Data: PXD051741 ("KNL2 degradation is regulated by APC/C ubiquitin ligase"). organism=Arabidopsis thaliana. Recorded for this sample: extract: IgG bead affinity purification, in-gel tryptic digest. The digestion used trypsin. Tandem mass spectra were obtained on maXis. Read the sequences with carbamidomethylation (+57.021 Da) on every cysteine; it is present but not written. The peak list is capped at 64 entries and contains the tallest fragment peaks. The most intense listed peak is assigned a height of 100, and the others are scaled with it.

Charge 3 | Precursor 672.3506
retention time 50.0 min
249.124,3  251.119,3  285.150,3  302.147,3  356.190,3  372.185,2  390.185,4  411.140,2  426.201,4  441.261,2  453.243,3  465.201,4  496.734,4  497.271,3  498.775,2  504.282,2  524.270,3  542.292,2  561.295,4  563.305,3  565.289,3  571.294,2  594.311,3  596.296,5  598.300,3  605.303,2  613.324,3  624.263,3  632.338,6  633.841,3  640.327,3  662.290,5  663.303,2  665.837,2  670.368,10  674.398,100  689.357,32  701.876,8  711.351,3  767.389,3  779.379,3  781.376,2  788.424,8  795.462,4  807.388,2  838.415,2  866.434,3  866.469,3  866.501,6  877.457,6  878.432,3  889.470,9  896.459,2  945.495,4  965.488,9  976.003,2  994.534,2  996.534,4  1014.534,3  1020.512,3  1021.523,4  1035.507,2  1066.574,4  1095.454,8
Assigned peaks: 504.28 y4, 561.30 y5 +G, 632.34 y6 +A, 689.36 y7 +G, 788.42 y8 +V, 889.47 y9 +T, 1020.51 y10 +M, 542.29 b6, 613.32 b7 +A, 896.46 b9 +PW, 426.20 b5-NH3, 596.30 b7-NH3, 356.19 int. ANVA, 372.19 int. SVAN, 1021.52 y10 isotope
Assignment: ASVANVAPWVMTVGAGTLDR
Probability: 99%
Alternative assignments: none
Mods: none; Calculated monoisotopic mass: 2014.0306 Da; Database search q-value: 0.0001